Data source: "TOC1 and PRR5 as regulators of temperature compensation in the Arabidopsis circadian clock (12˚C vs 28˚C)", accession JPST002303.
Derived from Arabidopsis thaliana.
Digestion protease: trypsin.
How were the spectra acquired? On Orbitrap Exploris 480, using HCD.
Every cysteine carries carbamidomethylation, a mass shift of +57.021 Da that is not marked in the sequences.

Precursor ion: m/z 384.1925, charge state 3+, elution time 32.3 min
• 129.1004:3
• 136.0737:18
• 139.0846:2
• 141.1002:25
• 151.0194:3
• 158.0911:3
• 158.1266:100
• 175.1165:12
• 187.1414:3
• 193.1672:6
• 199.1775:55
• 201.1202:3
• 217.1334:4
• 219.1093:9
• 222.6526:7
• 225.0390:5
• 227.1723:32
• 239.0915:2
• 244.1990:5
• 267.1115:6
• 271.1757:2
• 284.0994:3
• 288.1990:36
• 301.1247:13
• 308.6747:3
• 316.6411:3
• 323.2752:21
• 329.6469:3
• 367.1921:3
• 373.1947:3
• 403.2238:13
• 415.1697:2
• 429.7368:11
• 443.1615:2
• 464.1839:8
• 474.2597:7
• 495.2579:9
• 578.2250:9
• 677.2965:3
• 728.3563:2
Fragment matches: 288.20 [y(2)], 136.07 [imm(Y)], 403.22 [y(3)], 301.12 [b(2)], 175.12 [y(1)], 578.23 [b(4)], 464.18 [b(3)], 474.26 [y(4)], 158.09 [y(1)-NH3], 677.30 [b(5)], 271.18 [y(2)-NH3]
Call: YHYNVADIR
ID confidence: 0.50
Also possible: YHYNVADLR - 0.50
These differ only by I and L, which have the same mass.
Neutral mass: 1149.556 Da